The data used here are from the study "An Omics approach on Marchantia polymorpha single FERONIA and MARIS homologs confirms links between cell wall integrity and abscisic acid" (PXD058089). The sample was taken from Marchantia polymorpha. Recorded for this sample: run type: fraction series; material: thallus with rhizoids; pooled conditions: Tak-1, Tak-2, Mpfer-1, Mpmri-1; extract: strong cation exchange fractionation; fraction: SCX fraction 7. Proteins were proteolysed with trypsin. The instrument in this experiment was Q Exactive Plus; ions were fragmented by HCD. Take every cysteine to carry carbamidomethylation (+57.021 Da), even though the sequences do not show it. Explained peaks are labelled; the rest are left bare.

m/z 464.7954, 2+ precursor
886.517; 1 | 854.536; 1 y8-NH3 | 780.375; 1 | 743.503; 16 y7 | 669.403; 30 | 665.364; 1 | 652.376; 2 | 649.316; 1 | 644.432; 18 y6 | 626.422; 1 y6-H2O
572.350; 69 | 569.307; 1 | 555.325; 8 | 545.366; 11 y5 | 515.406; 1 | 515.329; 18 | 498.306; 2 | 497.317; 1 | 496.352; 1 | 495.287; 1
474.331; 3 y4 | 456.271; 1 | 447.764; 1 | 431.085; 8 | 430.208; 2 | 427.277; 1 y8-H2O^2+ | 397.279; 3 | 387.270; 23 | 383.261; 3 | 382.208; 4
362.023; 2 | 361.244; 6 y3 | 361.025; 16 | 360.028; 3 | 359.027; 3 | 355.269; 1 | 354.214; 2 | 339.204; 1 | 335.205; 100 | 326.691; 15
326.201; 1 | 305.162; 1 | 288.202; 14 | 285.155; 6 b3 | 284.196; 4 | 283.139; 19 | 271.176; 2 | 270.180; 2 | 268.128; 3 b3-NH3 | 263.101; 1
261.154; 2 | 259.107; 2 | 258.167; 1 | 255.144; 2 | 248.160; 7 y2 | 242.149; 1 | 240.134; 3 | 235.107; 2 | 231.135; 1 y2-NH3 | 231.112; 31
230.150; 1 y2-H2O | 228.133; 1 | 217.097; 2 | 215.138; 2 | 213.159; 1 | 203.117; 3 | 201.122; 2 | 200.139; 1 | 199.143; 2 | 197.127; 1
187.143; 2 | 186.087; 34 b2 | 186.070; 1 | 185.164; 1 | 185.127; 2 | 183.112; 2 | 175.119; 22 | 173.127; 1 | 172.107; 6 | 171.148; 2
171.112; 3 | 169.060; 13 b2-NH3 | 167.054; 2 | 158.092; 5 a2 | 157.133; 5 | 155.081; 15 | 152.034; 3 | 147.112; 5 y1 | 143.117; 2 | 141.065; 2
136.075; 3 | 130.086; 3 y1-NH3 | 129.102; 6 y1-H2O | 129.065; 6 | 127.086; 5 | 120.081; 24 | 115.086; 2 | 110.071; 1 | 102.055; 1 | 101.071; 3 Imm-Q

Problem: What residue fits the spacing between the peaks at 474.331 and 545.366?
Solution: For a gap of 71.035, the match is alanine (A), with residue mass 71.037.

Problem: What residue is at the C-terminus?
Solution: That is lysine (K).

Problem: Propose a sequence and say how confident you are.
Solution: GQVVALLTK (confidence 0.99)